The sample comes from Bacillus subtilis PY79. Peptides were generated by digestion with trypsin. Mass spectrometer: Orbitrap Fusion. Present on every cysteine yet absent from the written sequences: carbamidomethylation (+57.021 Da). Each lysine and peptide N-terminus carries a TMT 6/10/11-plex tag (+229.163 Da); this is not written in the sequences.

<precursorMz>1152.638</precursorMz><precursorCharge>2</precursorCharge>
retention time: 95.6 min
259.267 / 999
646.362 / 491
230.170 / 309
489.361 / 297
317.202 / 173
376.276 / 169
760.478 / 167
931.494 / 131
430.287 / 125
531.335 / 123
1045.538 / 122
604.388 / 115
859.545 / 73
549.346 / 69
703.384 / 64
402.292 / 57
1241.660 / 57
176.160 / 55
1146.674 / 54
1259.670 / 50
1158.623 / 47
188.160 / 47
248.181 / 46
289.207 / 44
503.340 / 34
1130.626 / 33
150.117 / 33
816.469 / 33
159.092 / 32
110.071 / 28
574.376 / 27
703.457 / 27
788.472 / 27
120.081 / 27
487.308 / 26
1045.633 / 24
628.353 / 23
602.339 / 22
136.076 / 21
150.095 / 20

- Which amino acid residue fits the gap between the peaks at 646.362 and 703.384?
  Gap of 57.022 observed, consistent with residue mass 57.021 for glycine (G).

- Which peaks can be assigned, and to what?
    376.276 y1
  489.361 y2
  604.388 y3
  703.457 y4
  760.478 y5
  859.545 y6
  1045.633 y7
  1146.674 y8
  317.202 b1
  430.287 b2
  531.335 b3
  646.362 b4
  703.384 b5
  816.469 b6
  931.494 b7
  1045.538 b8
  1158.623 b9
  1259.670 b10
  628.353 b4-H2O
  1241.660 b10-H2O
  289.207 a1
  402.292 a2
  503.340 a3
  788.472 a6
  1130.626 a9
  159.092 imm(W)
  230.170 cleaved tag

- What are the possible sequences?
  SLTN[Deamidated]GIDNITWVGVDLK (0.90)